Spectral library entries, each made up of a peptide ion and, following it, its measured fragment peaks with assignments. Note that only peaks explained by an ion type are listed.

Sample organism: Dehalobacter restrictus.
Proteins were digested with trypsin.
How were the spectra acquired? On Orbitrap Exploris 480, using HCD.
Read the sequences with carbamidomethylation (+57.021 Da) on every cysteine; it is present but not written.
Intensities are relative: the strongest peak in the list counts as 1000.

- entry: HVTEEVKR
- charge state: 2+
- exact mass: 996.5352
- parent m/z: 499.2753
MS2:
110.0712 : 622 (H immonium) / 112.0870 : 29 (R-NH3 immonium) / 157.1086 : 30 (y1-H2O) / 175.1192 : 245 (y1) / 209.1399 : 688 (a2) / 237.1349 : 449 (b2) / 360.1408 : 26 (internal TEE) / 385.2567 : 45 (y3-NH3)
402.2821 : 57 (y3) / 490.2691 : 73 (parent-H2O^2+) / 531.3253 : 87 (y4) / 596.2693 : 27 (b5) / 660.3685 : 74 (y5) / 744.3948 : 51 (y6-NH3) / 761.4145 : 1000 (y6) / 860.4836 : 387 (y7)
//
Est. probability: 99%

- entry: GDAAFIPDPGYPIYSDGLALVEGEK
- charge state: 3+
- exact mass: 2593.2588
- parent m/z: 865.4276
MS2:
120.0807 : 466 (F immonium) / 129.1021 : 189 (y1-H2O) / 130.0862 : 133 (y1-NH3) / 136.0756 : 1000 (Y immonium) / 147.1127 : 205 (y1) / 155.0814 : 254 (internal PG) / 183.1492 : 522 (internal IP-CO) / 201.1236 : 130 (internal VE-CO)
211.1442 : 364 (internal IP) / 213.0871 : 286 (internal PD) / 229.1185 : 124 (internal VE) / 244.0932 : 463 (b3) / 270.1091 : 174 (internal DPG) / 286.1402 : 106 (internal DGL) / 287.1351 : 135 (a4) / 290.1502 : 533 (internal AAF)
297.1194 : 139 (b4-H2O) / 315.1302 : 542 (b4) / 318.1450 : 502 (internal PGY) / 333.1768 : 390 (y3) / 367.1612 : 278 (internal PDPG) / 374.2079 : 144 (internal YPI) / 405.1775 : 132 (internal DAAF) / 434.2040 : 326 (a5)
444.2108 : 115 (y4-H2O) / 462.1991 : 608 (b5) / 462.2212 : 231 (y4) / 528.2831 : 213 (internal PGYPI) / 530.2215 : 709 (internal PDPGY) / 547.2877 : 255 (a6) / 561.2877 : 482 (y5) / 575.2821 : 380 (b6)
627.2752 : 108 (internal PDPGYP) / 674.3720 : 503 (y6) / 745.4086 : 780 (y7) / 745.8905 : 229 (y14^2+) / 858.4919 : 155 (y8) / 904.4570 : 324 (y17^2+) / 915.5133 : 573 (y9) / 1030.5458 : 347 (y10)
1104.4984 : 244 (b11) / 1117.5734 : 710 (y11) / 1280.6376 : 795 (y12) / 1393.7269 : 131 (y13) / 1490.7734 : 843 (y14)
//
Est. probability: 99%